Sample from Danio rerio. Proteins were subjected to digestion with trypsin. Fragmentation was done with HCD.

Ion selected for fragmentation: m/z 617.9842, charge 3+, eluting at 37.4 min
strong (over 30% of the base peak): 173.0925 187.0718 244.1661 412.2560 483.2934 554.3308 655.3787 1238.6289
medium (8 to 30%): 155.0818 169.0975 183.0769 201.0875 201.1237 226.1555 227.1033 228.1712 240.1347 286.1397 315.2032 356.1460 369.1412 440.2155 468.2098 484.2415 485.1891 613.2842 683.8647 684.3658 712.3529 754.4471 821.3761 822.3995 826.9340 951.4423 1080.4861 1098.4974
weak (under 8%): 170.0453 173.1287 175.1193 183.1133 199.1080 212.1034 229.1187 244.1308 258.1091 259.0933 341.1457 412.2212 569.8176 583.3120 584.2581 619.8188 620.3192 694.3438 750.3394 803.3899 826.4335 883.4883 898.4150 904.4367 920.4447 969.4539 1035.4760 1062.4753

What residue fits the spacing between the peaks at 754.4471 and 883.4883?
Delta = 129.0412; match: glutamate (E) (residue mass 129.0426).

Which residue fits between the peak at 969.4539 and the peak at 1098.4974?
That is a gap of 129.0435, so it matches glutamate (E) (residue mass 129.0426).

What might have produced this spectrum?
EAGEVKPEEEVTAAPAPK [99%]

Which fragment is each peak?
244.1661 y2; 315.2032 y3; 412.2560 y4; 483.2934 y5; 554.3308 y6; 655.3787 y7; 754.4471 y8; 883.4883 y9; 1238.6289 y12; 619.8188 y12 2+; 683.8647 y13 2+; 826.4335 y16 2+; 201.0875 b2; 258.1091 b3; 969.4539 b9; 1098.4974 b10; 226.1555 y2-H2O; 183.0769 b2-H2O; 369.1412 b4-H2O; 468.2098 b5-H2O; 694.3438 b7-NH3; 822.3995 b8-H2O; 951.4423 b9-H2O; 1080.4861 b10-H2O; 173.0925 a2; 169.0975 AP internal; 173.1287 VT-CO internal; 183.1133 VT-H2O internal; 187.0718 GE internal; 199.1080 PE-CO internal; 201.1237 VT internal; 227.1033 PE internal; 228.1712 VK internal; 229.1187 EV internal; 240.1347 AAP internal; 244.1308 TAA internal; 259.0933 EE internal; 286.1397 GEV internal; 356.1460 PEE internal; 484.2415 KPEE internal; 485.1891 PEEE internal; 584.2581 PEEEV internal; 620.3192 y12 2+ 13C; 684.3658 y13 2+ 13C; 826.9340 y16 2+ 13C

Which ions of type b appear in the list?
b2, b3, b9 and b10.